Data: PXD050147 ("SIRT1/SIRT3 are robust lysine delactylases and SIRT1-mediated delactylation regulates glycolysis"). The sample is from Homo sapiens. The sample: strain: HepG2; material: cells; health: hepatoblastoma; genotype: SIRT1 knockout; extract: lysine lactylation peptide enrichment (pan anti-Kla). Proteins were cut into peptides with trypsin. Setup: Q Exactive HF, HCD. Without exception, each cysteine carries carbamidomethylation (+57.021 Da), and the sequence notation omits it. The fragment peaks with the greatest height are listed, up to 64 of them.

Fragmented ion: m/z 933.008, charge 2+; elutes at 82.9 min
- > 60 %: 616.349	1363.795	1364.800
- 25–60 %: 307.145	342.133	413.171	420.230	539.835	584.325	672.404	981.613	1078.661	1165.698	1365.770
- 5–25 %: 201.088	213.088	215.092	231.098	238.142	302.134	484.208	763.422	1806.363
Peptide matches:
  ETEAAPTSPPIVPLK[+72.0211]SR [tentative, 40%]
  none of these [tentative, 60%]
Measured neutral mass: 1864.001 Da
Assigned peaks: y5 672.404 | y8 +PIV 981.613 | y9 +P 1078.661 | y9²⁺ 539.835 | y10 +S 1165.698 | y12 +PT 1363.795 | b2 +ET 231.098 | b2-H2O 213.088 | b3-H2O 342.133 | b4-H2O 413.171 | b5-H2O 484.208 | internal EA 201.088 | internal TEA 302.134 | y12 13C 1364.800